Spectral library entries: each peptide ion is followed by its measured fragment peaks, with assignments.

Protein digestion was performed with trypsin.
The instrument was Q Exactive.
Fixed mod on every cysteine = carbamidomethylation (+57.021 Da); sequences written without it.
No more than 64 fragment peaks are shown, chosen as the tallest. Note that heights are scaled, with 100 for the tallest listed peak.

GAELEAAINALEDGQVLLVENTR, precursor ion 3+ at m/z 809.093
133.0858 [4]
175.1186 [32] = y(1)
185.0920 [7]
186.0866 [4] = NA internal
197.1284 [4]
228.1338 [4] = IN internal
243.1330 [8] = EL internal
258.1075 [13] = b(3)
299.1703 [2] = AIN internal
302.7622 [9]
302.7814 [8]
378.0271 [2]
390.2072 [11] = y(3)
441.2461 [4]
494.8657 [7]
519.2506 [43] = y(4)
618.3206 [82] = y(5)
642.3069 [15] = b(7)
725.4633 [30]
731.4029 [77] = y(6)
755.3939 [5] = b(8)
844.4846 [100] = y(7)
943.5534 [27] = y(8)
1243.6550 [4] = y(11)
1372.7144 [8] = y(12)
1416.9332 [2]
1632.0900 [4]
1979.5262 [4]
Confidence in the match: high

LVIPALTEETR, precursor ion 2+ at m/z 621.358
130.0864 [3]
136.0754 [19]
141.1021 [6] = PA-28 internal
143.1175 [3]
147.1125 [5]
157.1330 [3] = AL-28 internal
169.0966 [14] = PA internal
171.1116 [1]
175.1185 [24] = y(1)
185.1285 [1] = AL internal
185.1644 [40] = a(2)
187.1438 [5] = LT-28 internal
197.1281 [3] = LT-18 internal
199.1805 [3]
201.1230 [8]
213.1592 [49] = b(2)
215.1382 [4] = LT internal
276.1674 [5] = y(2)
282.1800 [1] = IPA internal
458.7387 [19] = y(8)^2
605.3737 [3]
635.2971 [13] = y(5)
748.3797 [17] = y(6)
819.4176 [19] = y(7)
916.4699 [100] = y(8)
1029.5552 [14] = y(9)
Confidence in the match: high

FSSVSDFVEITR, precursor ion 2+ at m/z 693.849
136.0755 [50]
159.1126 [9]
171.1487 [23]
173.0919 [49]
174.0544 [4]
175.1187 [44] = y(1)
185.1280 [9]
201.1234 [10]
207.1124 [9] = a(2)
215.1382 [4] = IT internal
217.0968 [4] = b(2)-18
228.1333 [8]
235.1078 [10] = b(2)
243.1338 [10] = EI internal
276.1665 [47] = y(2)
286.1179 [5]
286.1753 [4]
304.1284 [26] = b(3)-18
327.1652 [16]
518.2927 [9] = y(4)
617.3580 [4] = y(5)
618.3187 [10]
687.4129 [10]
689.3558 [18]
760.3954 [46]
764.4283 [28] = y(6)
873.4767 [48]
879.4583 [25] = y(7)
966.4874 [100] = y(8)
972.5450 [16]
1065.5576 [4] = y(9)
1101.5927 [9]
1152.5894 [26] = y(10)
1239.6124 [10] = y(11)
Confidence in the match: high

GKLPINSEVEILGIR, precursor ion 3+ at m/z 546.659
131.0701 [8]
133.0859 [40]
175.0961 [14]
175.1186 [38] = y(1)
177.1120 [9]
183.1489 [9]
186.1233 [23] = b(2)
214.0259 [4]
233.1646 [60]
261.1590 [40]
299.2064 [4] = b(3)
325.1864 [9] = PIN internal
345.2236 [94] = y(3)
458.3079 [85] = y(4)
506.2728 [4]
563.2921 [53]
571.3907 [70] = y(5)
662.3616 [4]
700.4335 [100] = y(6)
719.3820 [94]
799.5029 [49] = y(7)
832.4666 [76]
839.4602 [16] = b(8)
1067.5688 [20] = b(10)
Confidence in the match: high